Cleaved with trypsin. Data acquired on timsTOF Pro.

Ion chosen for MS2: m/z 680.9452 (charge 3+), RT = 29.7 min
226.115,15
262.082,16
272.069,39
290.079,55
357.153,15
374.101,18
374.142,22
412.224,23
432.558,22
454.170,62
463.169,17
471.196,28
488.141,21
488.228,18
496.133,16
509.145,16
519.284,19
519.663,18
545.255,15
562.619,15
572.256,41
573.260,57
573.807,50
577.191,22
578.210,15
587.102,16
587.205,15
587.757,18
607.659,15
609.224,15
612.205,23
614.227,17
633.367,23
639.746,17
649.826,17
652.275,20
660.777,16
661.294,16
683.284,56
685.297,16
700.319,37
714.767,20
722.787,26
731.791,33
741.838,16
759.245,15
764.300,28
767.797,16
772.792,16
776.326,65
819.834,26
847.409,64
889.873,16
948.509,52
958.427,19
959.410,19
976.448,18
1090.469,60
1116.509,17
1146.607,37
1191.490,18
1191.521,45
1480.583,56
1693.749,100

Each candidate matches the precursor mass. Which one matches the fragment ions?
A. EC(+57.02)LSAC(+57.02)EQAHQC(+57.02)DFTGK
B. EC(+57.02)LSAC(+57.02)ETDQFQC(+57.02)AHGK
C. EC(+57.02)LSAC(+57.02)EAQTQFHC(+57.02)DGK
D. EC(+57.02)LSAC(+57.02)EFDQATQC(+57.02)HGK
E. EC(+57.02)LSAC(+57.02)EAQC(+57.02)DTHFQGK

Best fit: B
The counts of b and y ions that match are 6 for A, 11 for B, 6 for C, 6 for D and 6 for E.

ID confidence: 99%
Marked peaks: 412.224 = y4 | 572.256 = y5 | 700.319 = y6 | 488.228 = y8++ | 1090.469 = y9 | 1191.521 = y10 | 660.777 = y11++ | 1480.583 = y12 | 776.326 = y13++ | 819.834 = y14++ | 290.079 = b2 | 683.284 = y6-NH3 | 958.427 = y8-NH3 | 587.757 = y10-NH3++ | 652.275 = y11-NH3++ | 731.791 = y12-H2O++ | 767.797 = y13-NH3++ | 272.069 = b2-H2O | 262.082 = a2